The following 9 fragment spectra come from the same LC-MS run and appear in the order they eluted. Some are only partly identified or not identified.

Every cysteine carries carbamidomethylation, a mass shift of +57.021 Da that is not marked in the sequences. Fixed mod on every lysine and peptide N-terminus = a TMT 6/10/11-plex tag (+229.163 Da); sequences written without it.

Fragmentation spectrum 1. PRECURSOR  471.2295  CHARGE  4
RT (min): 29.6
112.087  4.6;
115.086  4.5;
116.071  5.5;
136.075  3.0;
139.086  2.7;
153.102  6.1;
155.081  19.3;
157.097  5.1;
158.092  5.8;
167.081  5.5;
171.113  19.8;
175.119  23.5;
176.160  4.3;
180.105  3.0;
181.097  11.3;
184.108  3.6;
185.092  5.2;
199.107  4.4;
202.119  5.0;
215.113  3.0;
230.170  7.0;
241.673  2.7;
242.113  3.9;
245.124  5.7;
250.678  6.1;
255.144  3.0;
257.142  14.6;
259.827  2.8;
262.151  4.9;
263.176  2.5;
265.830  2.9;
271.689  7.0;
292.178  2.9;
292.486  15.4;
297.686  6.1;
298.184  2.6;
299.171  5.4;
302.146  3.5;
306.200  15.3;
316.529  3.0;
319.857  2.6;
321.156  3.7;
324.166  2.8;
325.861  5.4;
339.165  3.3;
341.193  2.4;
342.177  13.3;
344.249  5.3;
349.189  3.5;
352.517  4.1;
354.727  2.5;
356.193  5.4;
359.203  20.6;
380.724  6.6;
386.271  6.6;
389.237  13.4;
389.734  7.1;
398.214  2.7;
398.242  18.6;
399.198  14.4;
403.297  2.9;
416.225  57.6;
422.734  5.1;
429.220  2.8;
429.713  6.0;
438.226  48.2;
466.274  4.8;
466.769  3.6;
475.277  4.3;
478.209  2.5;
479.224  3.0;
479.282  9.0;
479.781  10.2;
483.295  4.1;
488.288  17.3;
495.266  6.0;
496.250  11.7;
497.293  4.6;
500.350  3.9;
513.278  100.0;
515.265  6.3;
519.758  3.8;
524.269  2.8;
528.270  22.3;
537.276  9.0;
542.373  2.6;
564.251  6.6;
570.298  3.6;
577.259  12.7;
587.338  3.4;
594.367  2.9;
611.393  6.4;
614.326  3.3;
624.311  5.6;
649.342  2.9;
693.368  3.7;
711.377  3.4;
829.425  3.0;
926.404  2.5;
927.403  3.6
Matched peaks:
y_1 +R	175.119
y_2 +S	262.151
y_3 +P	359.203
y_3²⁺	180.105
y_4 +G	416.225
y_5 +P	513.278
y_5²⁺	257.142
y_6 +T	614.326
y_7 +P	711.377
y_7²⁺	356.193
b_1 +R	386.271
b_2 +R	542.373
b_2²⁺	271.689
y_1-NH3	158.092
y_2-NH3	245.124
y_3-H2O	341.193
y_3-NH3	342.177
y_4-H2O	398.214
y_4-NH3	399.198
y_5-H2O	495.266
y_5-NH3	496.250
y_7-H2O	693.368
b_2-NH3²⁺	263.176
b_3-H3PO4	611.393
b_3-H3PO4²⁺	306.200
b_4-H3PO4²⁺	354.727
b_5-H3PO4²⁺	438.226
b_5-H2O²⁺	478.209
b_7-H3PO4²⁺	537.276
b_7-H2O²⁺	577.259
int(PG)	155.081
int(PS-CO)	157.097
int(PS-H2O)	167.081
int(PT-CO)	171.113
int(PT-H2O)	181.097
int(PS)	185.092
int(PT)	199.107
int(GPS)	242.113
int(PGPS)	339.165
immonium R-NH3	112.087
tag ion	230.170
First choice: RRS[Phospho]PS[Phospho]PTPTPGPSR
Est. probability: 80%
Not ruled out: RRS[Phospho]PSPT[Phospho]PTPGPSR, probability 20%
Positional isomers that this scan does not fully resolve.

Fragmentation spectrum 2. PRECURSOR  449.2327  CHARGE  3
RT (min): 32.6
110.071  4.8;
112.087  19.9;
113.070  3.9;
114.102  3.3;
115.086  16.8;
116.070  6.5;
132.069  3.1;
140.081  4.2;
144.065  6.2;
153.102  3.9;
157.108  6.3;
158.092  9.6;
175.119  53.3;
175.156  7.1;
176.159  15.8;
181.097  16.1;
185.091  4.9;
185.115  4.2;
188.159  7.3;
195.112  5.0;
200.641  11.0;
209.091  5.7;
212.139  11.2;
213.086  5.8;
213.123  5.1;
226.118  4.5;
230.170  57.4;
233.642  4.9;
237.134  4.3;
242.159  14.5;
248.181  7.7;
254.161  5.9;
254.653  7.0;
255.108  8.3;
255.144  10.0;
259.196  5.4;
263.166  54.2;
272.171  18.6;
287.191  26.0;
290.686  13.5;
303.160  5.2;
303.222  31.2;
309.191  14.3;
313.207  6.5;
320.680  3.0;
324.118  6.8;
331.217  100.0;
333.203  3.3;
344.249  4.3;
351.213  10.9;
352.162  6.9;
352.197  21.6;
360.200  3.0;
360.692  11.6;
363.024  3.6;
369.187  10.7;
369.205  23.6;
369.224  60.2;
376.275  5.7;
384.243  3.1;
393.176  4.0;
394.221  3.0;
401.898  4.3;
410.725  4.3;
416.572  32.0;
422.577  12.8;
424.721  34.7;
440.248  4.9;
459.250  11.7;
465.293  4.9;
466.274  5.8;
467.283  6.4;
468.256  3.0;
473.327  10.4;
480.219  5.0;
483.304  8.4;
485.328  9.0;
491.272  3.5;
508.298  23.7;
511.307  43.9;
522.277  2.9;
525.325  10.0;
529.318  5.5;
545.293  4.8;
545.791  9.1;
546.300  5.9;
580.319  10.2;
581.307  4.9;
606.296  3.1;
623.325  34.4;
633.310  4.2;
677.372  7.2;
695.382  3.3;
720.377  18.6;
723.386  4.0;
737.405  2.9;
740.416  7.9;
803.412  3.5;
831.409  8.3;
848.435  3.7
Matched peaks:
y_1 +R	175.119
y_2 +P	272.171
y_3 +P	369.224
y_3²⁺	185.115
y_4 +R	525.325
y_4²⁺	263.166
y_5²⁺ +D	320.680
y_6 +P	737.405
y_6²⁺	369.205
b_1 +T	331.217
y_1-H2O	157.108
y_1-NH3	158.092
y_2-H2O	254.161
y_2-NH3	255.144
y_3-H2O	351.213
y_3-NH3	352.197
y_4-NH3	508.298
y_4-NH3²⁺	254.653
y_5-NH3	623.325
y_6-NH3	720.377
y_6-H2O²⁺	360.200
y_6-NH3²⁺	360.692
y_7-H3PO4²⁺	410.725
y_8-H3PO4²⁺	459.250
b_3-H3PO4	511.307
b_5-H3PO4	723.386
b_6-H3PO4²⁺	440.248
a_1	303.222
parent-H3PO4³⁺	416.572
int(PD-CO)	185.091
int(PP)	195.112
int(PD)	213.086
int(PDR)	369.187
immonium R-NH3	112.087
tag ion	230.170
First choice: TPT[Phospho]PDRPPR
Est. probability: 99%
Not ruled out: none

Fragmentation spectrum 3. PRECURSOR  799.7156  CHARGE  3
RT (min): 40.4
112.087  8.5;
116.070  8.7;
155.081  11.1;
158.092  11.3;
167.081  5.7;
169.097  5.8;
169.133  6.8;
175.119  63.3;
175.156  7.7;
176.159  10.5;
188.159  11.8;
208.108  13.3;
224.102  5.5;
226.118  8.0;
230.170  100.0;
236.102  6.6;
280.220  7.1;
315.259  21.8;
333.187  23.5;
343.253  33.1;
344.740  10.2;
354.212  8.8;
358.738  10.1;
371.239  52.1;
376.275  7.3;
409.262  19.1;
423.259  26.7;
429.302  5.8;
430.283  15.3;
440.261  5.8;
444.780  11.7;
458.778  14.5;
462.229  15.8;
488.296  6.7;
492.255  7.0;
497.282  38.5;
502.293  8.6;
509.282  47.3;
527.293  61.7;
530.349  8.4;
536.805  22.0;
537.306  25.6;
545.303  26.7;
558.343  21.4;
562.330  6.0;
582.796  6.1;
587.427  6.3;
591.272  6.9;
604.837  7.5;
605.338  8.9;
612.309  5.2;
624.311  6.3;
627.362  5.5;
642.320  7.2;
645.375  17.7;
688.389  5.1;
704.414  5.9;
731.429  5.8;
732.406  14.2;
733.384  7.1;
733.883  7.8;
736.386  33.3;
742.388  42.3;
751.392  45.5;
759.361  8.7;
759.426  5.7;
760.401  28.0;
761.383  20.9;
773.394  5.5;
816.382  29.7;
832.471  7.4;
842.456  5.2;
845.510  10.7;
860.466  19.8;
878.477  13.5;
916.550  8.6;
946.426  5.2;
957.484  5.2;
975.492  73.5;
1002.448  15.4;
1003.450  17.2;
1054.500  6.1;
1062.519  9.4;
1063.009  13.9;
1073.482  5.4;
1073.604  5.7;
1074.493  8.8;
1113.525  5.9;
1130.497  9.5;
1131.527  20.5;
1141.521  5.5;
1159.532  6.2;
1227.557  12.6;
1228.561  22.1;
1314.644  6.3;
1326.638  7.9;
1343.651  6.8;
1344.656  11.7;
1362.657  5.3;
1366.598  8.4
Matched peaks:
y_1 +R	175.119
y_3 +GT	333.187
y_4 +E	462.229
y_5 +E	591.272
y_7 +PA	759.361
y_8 +G	816.382
y_10 +GE	1002.448
y_11 +A	1073.482
y_12 +G	1130.497
y_13 +P	1227.557
b_1 +K	587.427
b_2²⁺ +E	358.738
b_3 +E	845.510
b_3²⁺	423.259
b_4 +A	916.550
b_4²⁺	458.778
b_5²⁺ +S	502.293
y_1-NH3	158.092
b_6-H3PO4²⁺	536.805
b_11-H3PO4²⁺	742.388
int(PGA)	226.118
immonium R-NH3	112.087
tag ion	230.170
b_6-H3PO4²⁺ M+1	537.306
y_10 M+1	1003.450
First choice: KEEASS[Phospho]PGAGEGPAEEGTR
Est. probability: 95%
Not ruled out: none

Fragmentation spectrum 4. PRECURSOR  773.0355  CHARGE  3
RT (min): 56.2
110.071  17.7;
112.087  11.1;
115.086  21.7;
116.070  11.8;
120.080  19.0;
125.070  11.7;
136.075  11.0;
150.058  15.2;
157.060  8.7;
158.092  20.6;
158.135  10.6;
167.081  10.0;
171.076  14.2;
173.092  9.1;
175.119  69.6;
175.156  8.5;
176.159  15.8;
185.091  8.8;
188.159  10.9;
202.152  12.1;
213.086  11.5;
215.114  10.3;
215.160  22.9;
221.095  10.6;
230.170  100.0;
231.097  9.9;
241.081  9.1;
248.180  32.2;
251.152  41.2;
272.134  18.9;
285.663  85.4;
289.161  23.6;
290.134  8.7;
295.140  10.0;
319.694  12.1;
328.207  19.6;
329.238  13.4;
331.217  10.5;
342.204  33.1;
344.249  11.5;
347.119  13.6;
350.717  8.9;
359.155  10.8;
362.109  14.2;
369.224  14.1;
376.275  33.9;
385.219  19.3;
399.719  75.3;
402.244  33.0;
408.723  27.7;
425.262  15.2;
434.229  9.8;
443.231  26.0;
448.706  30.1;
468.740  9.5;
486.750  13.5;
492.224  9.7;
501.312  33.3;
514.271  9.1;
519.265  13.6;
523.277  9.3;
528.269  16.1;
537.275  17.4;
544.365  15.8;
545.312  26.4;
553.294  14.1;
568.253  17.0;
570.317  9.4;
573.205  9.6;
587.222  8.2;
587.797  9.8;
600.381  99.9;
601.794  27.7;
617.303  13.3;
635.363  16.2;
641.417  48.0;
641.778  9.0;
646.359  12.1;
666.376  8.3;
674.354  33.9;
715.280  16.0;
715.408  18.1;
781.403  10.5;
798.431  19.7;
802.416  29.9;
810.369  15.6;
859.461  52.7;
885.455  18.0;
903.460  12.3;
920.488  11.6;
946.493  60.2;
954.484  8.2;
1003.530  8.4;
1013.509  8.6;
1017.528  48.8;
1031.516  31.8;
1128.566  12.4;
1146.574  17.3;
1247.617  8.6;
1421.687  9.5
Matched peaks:
y_1 +R	175.119
y_3 +GG	289.161
y_4 +L	402.244
y_5 +V	501.312
y_6 +V	600.381
y_7 +D	715.408
y_9 +GS	859.461
y_10 +S	946.493
y_11 +A	1017.528
y_12 +E	1146.574
y_13 +T	1247.617
y_15 +SS	1421.687
b_2²⁺ +RD	251.152
b_5²⁺ +S[Phospho]LD	448.706
b_6²⁺ +S	492.224
y_1-NH3	158.092
y_2-NH3	215.114
y_3-NH3	272.134
y_4-NH3	385.219
y_12-H2O	1128.566
b_3-H3PO4	570.317
b_3-H3PO4²⁺	285.663
b_4-H3PO4²⁺	342.204
b_5-H3PO4	798.431
b_5-H3PO4²⁺	399.719
b_6-H3PO4	885.455
b_6-H3PO4²⁺	443.231
b_7-H3PO4²⁺	486.750
b_8-H3PO4²⁺	537.275
b_9-H3PO4²⁺	601.794
b_9-H2O²⁺	641.778
b_14-H3PO4²⁺	810.369
int(TE-H2O)	213.086
int(TE)	231.097
int(SGSD)	347.119
int(GSDV)	359.155
immonium R-NH3	112.087
tag ion	230.170
First choice: RDS[Phospho]LDSSTEASGSDVVLGGR
Est. probability: 99%
Not ruled out: none

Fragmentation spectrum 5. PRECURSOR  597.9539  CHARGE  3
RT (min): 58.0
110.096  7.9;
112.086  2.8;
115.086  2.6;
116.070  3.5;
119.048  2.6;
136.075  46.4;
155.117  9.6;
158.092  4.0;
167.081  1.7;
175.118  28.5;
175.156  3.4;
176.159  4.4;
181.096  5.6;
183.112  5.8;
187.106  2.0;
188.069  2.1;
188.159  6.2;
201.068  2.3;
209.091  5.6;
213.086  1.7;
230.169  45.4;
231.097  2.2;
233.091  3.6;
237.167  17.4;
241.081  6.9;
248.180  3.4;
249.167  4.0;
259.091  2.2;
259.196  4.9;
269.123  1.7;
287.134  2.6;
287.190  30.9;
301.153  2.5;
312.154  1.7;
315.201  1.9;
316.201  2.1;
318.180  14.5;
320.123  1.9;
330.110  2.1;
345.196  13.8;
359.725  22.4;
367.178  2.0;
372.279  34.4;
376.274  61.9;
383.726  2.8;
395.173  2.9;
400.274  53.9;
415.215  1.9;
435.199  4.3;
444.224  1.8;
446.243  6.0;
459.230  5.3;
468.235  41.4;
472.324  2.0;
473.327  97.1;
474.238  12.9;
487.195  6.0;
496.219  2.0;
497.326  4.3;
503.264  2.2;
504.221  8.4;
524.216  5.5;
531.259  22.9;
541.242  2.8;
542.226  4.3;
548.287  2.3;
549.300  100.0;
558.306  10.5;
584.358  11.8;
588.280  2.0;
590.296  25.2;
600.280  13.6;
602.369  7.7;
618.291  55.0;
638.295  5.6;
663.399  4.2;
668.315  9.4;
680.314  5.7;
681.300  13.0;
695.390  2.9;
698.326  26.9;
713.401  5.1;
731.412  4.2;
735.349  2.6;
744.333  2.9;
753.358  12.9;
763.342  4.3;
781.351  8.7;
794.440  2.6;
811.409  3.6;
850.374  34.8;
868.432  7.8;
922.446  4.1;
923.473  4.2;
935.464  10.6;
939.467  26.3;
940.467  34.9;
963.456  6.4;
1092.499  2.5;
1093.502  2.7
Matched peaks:
y_1 +K	376.274
y_2 +P	473.327
y_2²⁺	237.167
y_3 +E	602.369
y_4 +E	731.412
b_1 +D	345.196
b_2 +E	474.238
b_3 +G	531.259
b_4 +S	618.291
b_5 +Y	781.351
y_3-H2O	584.358
y_4-H2O	713.401
b_4-H2O	600.280
b_5-H2O	763.342
b_6-H3PO4	850.374
b_7-H3PO4	963.456
b_8-H3PO4	1092.499
a_2	446.243
a_3	503.264
a_4	590.296
a_5	753.358
immonium Y	136.075
tag ion	230.169
b_8-H3PO4 M+1	1093.502
First choice: DEGSYS[Phospho]LEEPK
Est. probability: 99%
Not ruled out: none

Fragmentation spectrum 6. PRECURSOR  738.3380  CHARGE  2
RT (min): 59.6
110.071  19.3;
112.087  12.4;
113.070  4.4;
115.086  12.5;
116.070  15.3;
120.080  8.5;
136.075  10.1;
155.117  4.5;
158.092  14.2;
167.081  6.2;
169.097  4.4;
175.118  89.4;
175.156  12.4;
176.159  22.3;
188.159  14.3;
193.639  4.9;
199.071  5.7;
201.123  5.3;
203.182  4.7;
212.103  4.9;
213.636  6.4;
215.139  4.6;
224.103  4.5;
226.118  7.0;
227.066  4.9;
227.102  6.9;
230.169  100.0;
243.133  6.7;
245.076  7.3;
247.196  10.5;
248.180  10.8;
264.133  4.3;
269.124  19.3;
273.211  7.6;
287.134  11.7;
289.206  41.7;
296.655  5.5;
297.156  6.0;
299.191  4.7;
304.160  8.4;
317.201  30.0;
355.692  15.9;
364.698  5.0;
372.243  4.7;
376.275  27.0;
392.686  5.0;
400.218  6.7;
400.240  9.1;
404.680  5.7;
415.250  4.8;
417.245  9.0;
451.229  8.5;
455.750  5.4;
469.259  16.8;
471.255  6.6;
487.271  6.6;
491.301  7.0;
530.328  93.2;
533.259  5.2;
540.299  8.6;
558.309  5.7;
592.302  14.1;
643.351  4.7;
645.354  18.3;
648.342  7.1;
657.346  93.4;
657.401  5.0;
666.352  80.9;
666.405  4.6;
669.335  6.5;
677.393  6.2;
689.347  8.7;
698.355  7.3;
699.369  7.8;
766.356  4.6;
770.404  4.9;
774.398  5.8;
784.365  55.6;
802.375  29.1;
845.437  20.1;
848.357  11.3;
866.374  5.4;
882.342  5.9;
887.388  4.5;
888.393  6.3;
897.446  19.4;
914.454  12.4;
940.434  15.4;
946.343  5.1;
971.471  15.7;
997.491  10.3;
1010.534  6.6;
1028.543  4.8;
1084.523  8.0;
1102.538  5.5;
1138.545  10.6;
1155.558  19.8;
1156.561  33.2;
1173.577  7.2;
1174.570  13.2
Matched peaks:
y_1 +R	175.118
y_2 +E	304.160
y_3 +L	417.245
y_4 +L	530.328
y_5 +D	645.354
y_6 +E	774.398
y_7 +A	845.437
b_1 +S	317.201
b_6	946.343
y_1-NH3	158.092
y_2-NH3	287.134
y_3-NH3	400.218
y_8-H3PO4	914.454
b_2-CH4SO	400.240
b_3-H3PO4	533.259
b_6-H3PO4	848.357
b_6-CH4SO	882.342
a_1	289.206
parent-H3PO4²⁺	689.347
immonium R-NH3	112.087
tag ion	230.169
First choice: SM[Oxidation]S[Phospho]AEDLLER
Est. probability: 98%
Not ruled out: none

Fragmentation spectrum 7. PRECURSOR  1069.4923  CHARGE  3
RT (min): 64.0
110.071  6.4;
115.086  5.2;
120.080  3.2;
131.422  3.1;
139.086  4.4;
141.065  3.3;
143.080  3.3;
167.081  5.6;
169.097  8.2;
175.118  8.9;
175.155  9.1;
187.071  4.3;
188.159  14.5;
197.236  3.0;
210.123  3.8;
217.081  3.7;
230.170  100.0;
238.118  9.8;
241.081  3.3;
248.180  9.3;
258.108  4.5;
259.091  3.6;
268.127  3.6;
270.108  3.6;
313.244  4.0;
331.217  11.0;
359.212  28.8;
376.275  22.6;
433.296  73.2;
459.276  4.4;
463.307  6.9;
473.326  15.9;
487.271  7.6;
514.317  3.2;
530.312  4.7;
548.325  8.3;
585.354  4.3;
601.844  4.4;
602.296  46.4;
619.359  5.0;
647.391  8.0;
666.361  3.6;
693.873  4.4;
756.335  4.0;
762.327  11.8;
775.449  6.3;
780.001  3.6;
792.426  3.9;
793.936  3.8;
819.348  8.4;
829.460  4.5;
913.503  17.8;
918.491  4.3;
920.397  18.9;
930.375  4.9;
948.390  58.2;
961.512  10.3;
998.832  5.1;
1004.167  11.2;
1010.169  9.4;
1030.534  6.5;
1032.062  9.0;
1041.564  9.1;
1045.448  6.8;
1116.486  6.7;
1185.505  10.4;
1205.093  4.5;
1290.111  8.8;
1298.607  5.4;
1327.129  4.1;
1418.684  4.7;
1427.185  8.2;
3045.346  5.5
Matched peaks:
y_1 +K	376.275
y_2 +G	433.296
y_3 +D	548.325
y_4 +V	647.391
y_5 +Q	775.449
y_7 +GE	961.512
b_1 +E	359.212
b_2 +Q	487.271
b_3 +D	602.296
b_4 +C	762.327
b_5 +G	819.348
b_6 +E	948.390
b_7 +P	1045.448
b_8 +A	1116.486
y_3-H2O	530.312
y_8-H3PO4	1030.534
y_11-H3PO4²⁺	693.873
y_13-H3PO4²⁺	793.936
y_14-H3PO4²⁺	829.460
y_16-H3PO4²⁺	913.503
b_6-H2O	930.375
b_9-H3PO4	1185.505
a_1	331.217
a_2	459.276
a_6	920.397
int(AA-CO)	115.086
int(AA)	143.080
int(PA)	169.097
int(GE)	187.071
int(EQ)	258.108
tag ion	230.170
First choice: EQDCGEPAS[Phospho]PAASISRLS[Phospho]GEQVDGK
Est. probability: 80%
Not ruled out: EQDCGEPAS[Phospho]PAASIS[Phospho]RLSGEQVDGK, probability 15%
Positional isomers that this scan does not fully resolve.

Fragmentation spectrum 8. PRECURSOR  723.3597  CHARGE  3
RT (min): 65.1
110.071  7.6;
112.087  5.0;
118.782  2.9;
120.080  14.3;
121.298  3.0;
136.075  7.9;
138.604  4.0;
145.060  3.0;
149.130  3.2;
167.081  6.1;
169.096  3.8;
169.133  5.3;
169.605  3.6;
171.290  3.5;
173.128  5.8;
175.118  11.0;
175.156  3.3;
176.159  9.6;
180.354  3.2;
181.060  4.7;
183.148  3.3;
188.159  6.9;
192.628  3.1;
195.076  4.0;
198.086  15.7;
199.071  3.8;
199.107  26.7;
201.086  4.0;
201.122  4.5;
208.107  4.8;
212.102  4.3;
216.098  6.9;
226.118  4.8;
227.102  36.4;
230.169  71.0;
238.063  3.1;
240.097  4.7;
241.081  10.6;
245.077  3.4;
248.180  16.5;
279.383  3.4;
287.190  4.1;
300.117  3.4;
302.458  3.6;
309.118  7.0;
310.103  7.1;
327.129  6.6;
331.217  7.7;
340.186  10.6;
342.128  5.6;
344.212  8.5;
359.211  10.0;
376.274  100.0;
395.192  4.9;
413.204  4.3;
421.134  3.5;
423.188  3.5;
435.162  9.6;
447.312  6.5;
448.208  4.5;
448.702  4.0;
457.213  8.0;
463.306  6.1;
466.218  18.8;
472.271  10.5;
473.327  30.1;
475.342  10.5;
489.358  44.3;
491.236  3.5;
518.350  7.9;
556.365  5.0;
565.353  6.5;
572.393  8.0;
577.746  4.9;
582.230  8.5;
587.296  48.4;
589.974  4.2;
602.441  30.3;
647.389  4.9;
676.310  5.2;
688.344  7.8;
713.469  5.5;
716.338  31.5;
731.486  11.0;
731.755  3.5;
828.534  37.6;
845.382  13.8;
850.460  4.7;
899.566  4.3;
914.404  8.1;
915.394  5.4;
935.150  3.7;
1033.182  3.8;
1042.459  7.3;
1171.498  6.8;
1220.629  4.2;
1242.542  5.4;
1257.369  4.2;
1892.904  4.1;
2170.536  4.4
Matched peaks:
y_1 +K	376.274
y_2 +L	489.358
y_3 +L	602.441
y_4 +E	731.486
y_5 +P	828.534
y_6 +A	899.566
b_1 +N	344.212
b_2 +Q	472.271
b_3 +D	587.296
b_4 +E	716.338
b_5 +E	845.382
y_4-H2O	713.469
b_6-H3PO4	914.404
b_7-H3PO4	1042.459
b_8-H3PO4	1171.498
b_9-H3PO4	1242.542
a_4	688.344
int(PEL)	340.186
tag ion	230.169
First choice: NQDEES[Phospho]QEAPELLK
Est. probability: 90%
Not ruled out: none

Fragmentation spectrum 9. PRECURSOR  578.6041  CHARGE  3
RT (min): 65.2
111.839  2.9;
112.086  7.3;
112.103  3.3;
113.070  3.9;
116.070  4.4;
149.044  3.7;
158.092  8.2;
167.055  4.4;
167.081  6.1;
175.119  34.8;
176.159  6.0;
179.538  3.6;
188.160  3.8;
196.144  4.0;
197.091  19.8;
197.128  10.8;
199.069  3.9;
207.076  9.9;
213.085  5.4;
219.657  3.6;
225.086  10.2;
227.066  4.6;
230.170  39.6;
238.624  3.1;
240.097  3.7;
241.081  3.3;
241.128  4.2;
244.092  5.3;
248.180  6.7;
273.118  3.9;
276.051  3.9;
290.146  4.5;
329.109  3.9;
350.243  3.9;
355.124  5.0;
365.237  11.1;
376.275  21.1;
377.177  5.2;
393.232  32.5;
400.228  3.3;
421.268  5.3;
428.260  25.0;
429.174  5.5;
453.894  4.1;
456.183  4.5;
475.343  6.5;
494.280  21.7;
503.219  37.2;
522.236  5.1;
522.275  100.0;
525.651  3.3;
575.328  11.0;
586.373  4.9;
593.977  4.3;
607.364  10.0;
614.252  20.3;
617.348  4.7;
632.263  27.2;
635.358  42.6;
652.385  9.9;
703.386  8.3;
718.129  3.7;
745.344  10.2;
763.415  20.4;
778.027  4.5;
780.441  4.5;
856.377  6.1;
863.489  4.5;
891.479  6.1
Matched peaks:
y_1 +R	175.119
y_2 +D	290.146
y_3 +S	377.177
b_1 +Y	393.232
b_2 +E	522.275
b_3 +L	635.358
b_4 +Q	763.415
b_5 +Q	891.479
y_1-NH3	158.092
y_2-NH3	273.118
y_5-H3PO4	503.219
y_6-H3PO4	632.263
y_7-H3PO4	745.344
b_3-H2O	617.348
a_1	365.237
a_2	494.280
a_3	607.364
immonium R-NH3	112.086
tag ion	230.170
First choice: YELQQLEGS[Phospho]SDR
Est. probability: 90%
Not ruled out: YELQQLEGSS[Phospho]DR, probability 5%
Positional isomers that this scan does not fully resolve.

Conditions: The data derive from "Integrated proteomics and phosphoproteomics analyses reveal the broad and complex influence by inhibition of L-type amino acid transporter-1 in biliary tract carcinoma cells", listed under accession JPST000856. Species of origin: Homo sapiens. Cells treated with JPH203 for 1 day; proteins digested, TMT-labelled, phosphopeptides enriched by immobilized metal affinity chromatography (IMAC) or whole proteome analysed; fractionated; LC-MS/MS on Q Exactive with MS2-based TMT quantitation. Sample conditions: strain: KKU-213; material: biliary tract cancer cells; extract: IMAC phosphopeptide enrichment. Protein digestion was performed with trypsin. Instrument of acquisition: Q Exactive.